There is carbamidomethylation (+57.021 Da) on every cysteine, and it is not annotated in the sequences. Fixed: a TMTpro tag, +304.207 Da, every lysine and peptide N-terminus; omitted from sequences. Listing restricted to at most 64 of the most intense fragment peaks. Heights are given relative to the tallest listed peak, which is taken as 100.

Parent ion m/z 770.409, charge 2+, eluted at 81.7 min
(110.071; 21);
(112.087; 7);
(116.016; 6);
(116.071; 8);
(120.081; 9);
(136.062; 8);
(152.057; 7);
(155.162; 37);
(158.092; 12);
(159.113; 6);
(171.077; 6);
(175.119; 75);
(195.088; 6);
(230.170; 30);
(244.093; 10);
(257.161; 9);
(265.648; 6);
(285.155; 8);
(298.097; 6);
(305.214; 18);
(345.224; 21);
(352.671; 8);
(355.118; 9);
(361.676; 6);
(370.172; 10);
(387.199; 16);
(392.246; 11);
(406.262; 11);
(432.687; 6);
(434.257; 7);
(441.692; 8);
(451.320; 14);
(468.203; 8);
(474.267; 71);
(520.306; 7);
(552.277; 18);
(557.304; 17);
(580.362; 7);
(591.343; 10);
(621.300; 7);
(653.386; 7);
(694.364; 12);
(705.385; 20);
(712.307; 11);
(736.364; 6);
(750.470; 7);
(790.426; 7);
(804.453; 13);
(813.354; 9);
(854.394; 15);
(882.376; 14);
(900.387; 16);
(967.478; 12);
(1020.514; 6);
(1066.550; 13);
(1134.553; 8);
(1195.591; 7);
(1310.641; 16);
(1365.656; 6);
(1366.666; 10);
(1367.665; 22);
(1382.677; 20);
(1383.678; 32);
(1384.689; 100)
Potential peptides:
1. TNANVFDEAVR - near certain
Intensity explained: 35%
Cleavages seen: 8 of 10
From protein: F-box DNA helicase 1 (FBH1, Q8NFZ0)
Residues: 750-760
Measured neutral mass: 1538.803 Da
Annotated peaks: 112.087 is Imm-R-17, 120.081 is Imm-F, 158.092 is y1-17, 175.119 is y1, 257.161 is y2-17, 285.155 is int. ANV, 305.214 is whole tag, 345.224 is y3, 406.262 is b1, 474.267 is y4, 520.306 is b2, 591.343 is b3, 705.385 is b4, 736.364 is y6, 804.453 is b5, 1020.514 is y9, 1066.550 is b7, 1134.553 is y10, 1195.591 is b8
Likely co-fragmented peptide: SCCTSVNEVICHGIPDR, charge 3, m/z 770.03; its peaks: 387.199 is y3, 552.277 is b2, 557.304 is y5, 694.364 is y6, 712.307 is b3, 813.354 is b4, 854.394 is y7, 900.387 is b5, 967.478 is y8

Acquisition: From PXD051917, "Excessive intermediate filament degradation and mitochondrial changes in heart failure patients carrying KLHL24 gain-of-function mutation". The biological source of the sample is Homo sapiens. enzyme=trypsin. MS2 spectra: HCD, acquired on Orbitrap Exploris 480.